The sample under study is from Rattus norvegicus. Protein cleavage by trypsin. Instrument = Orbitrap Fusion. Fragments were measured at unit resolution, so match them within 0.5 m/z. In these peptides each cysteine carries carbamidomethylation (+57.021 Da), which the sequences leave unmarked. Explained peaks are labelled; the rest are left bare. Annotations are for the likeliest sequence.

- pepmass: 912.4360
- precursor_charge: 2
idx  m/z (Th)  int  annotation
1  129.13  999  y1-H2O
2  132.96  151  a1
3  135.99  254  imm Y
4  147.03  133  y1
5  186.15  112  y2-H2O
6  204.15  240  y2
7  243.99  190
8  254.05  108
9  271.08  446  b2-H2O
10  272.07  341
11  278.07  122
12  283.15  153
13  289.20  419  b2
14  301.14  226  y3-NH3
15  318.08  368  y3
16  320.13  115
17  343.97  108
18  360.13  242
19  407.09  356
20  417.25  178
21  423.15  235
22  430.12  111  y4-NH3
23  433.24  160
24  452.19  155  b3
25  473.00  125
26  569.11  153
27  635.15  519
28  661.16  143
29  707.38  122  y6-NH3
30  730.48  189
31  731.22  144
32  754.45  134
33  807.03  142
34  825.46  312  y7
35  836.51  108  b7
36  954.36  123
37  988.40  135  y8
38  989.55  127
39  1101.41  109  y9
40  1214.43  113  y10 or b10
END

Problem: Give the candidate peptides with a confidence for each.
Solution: CKYGTLIYTNYENGK (99%)

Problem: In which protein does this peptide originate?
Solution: Glutathione S-transferase P (Gstp1, P04906), residues 102 to 116.